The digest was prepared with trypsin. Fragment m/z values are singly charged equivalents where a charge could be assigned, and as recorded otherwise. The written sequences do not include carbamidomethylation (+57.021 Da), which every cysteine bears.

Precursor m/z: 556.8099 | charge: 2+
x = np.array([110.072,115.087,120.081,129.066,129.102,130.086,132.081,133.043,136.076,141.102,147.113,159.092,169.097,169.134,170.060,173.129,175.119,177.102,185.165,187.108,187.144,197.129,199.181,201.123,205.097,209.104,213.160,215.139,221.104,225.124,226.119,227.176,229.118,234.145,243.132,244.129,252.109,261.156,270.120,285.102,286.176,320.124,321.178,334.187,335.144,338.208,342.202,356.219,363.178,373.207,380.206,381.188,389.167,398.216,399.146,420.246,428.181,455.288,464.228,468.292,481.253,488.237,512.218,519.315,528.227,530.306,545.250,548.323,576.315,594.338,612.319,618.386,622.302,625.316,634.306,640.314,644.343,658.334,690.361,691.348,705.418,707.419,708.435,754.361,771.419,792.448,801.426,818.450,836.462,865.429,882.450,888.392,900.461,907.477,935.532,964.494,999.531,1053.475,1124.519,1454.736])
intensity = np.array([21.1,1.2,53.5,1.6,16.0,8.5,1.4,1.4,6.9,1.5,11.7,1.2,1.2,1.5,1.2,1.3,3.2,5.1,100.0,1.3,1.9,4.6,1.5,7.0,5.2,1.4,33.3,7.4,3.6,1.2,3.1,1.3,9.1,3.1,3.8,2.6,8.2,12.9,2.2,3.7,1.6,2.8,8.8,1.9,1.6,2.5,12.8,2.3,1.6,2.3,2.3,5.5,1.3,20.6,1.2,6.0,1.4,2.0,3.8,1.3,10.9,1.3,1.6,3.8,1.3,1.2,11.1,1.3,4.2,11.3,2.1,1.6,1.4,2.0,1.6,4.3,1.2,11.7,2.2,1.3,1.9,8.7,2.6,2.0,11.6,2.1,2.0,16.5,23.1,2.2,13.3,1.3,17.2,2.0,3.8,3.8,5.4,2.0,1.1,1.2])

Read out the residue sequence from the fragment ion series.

Neutral precursor mass: 1111.605 Da, from m/z 556.8099 at charge 2+.

With water plus a proton (19.018) as the starting point, the y ladder from the C-terminus reads:
y1 147.113: +128.095 = K
y2 261.156: +114.043 = N
y3 398.216: +137.060 = H
y4 545.250: +147.034 = M(+15.99)
y5 658.334: +113.084 = L/I
y6 771.419: +113.085 = L/I
y7 900.461: +129.042 = E
y8 999.531: +99.070 = V
MH+ exceeds the last y ion by 113.08, corresponding to L/I

b-ion ladder, read starting at the N-terminus, from a single proton (1.007):
b2 213.160: +212.153 = a gap that fits L/I + V (order open)
b3 342.202: +129.042 = E
b4 455.288: +113.086 = L/I

Match = LVELLM(+15.99)HNK, mass (calc.) = 1111.606 Da. Telling L from I takes more than these masses.

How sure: 99%
Annotated peaks: 185.165: a2, 213.160: b2, 836.462: y7-CH4SO, 110.072: imm. H, 398.216: y3, 900.461: y7, 129.102: y1-H2O, 882.450: y7-H2O, 261.156: y2, 342.202: b3, 658.334: y5, 147.113: y1, 771.419: y6, 594.338: y5-CH4SO, 545.250: y4, 481.253: y4-CH4SO, 229.118: internal VE, 707.419: y6-CH4SO, 130.086: y1-NH3, 252.109: internal HN, 215.139: internal EL-CO, 201.123: internal VE-CO, 381.188: y3-NH3, 999.531: y8, 935.532: y8-CH4SO, 243.132: internal EL, 285.102: internal M(+15.99)H, 244.129: y2-NH3, 338.208: internal ELL-H2O, 380.206: y3-H2O, 356.219: internal ELL, 455.288: b4, 199.181: internal LL-CO, 528.227: y4-NH3, 227.176: internal LL, 399.146: internal M(+15.99)HN, 225.124: internal EL-H2O